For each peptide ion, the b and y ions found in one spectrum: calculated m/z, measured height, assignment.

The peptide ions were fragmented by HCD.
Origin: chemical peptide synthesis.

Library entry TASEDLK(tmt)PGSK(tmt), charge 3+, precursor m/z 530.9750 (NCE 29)
-----
173.092  1200 = b(2)
260.124  300 = b(3)
309.195  2700 = y(4)++
376.276  600 = y(1)
389.167  200 = b(4)
463.308  200 = y(2)
487.771  1400 = b(7)++
487.824  1300 = y(5)++
504.194  200 = b(5)
520.329  1000 = y(3)
536.298  200 = b(8)++
544.366  700 = y(6)++
601.879  1200 = y(7)++
617.382  10000 = y(4)
666.400  800 = y(8)++
709.916  2700 = y(9)++
974.536  700 = b(7)
-----

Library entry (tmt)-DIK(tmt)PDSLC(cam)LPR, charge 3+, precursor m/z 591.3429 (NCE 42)
-----
175.119  2800 = y(1)
272.172  3201 = y(2)
345.197  7402 = b(1)
385.256  1000 = y(3)
408.273  3799 = b(3)++
458.281  2400 = b(2)
514.313  10000 = b(5)++
545.286  800 = y(4)
557.829  5601 = b(6)++
614.371  4099 = b(7)++
657.874  1300 = y(9)++
694.386  3101 = b(8)++
714.416  2400 = y(10)++
745.403  9102 = y(6)
750.928  600 = b(9)++
799.455  1100 = b(10)++
815.539  400 = b(3)
860.429  800 = y(7)
957.482  5098 = y(8)
-----

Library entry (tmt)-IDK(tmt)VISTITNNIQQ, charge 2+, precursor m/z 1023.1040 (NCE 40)
-----
147.076  1100 = y(1)
275.135  1000 = y(2)
343.254  1801 = b(1)
388.219  100 = y(3)
458.281  6001 = b(2)
608.389  10000 = b(7)++
664.931  4500 = b(8)++
715.455  3401 = b(9)++
772.477  4299 = b(10)++
815.539  4399 = b(3)
829.498  2600 = b(11)++
886.040  200 = b(12)++
914.608  3899 = b(4)
1027.692  2500 = b(5)
1114.724  1400 = b(6)
1215.771  1100 = b(7)
1328.855  500 = b(8)
1429.903  200 = b(9)
1543.946  300 = b(10)
1657.989  300 = b(11)
-----